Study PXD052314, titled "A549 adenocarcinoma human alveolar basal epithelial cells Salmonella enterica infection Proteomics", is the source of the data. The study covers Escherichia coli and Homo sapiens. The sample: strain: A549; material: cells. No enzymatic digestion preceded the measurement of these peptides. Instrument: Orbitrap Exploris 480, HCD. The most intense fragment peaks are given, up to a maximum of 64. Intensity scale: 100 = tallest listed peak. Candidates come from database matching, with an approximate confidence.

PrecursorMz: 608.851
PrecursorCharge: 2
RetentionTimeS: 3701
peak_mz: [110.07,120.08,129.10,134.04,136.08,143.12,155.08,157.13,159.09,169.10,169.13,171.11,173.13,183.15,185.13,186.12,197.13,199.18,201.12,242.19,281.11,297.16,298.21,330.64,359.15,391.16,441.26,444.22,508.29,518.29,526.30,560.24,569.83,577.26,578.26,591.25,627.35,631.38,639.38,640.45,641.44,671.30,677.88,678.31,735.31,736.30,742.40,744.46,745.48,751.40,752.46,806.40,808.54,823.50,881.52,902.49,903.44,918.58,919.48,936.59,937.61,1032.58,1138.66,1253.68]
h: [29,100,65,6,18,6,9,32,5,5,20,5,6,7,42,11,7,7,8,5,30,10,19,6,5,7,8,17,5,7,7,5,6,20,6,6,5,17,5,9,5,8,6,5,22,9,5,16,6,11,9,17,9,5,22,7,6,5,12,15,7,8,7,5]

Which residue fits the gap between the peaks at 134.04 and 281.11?
The gap is 147.07, which matches phenylalanine (F), residue mass 147.07.

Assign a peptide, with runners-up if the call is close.
LALLKTPAQFD (confidence 0.99)

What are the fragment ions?
y1 (134.04); y2 (281.11); y5 (577.26); y6 (678.31); y7 (806.40); y8 (919.48); y9 (1032.58); b2 (185.13); b3 (298.21); b8 (808.54); b9 (936.59); y3-H2O (391.16); y5-NH3 (560.24); b9-H2O (918.58); a2 (157.13); internal-PA (169.10); internal-LK (242.19); internal-PAQ (297.16); imm F (120.08)

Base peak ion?
Peak m/z 120.08 -> imm F: the immonium ion of phenylalanine.

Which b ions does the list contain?
b2, b3, b8 and b9.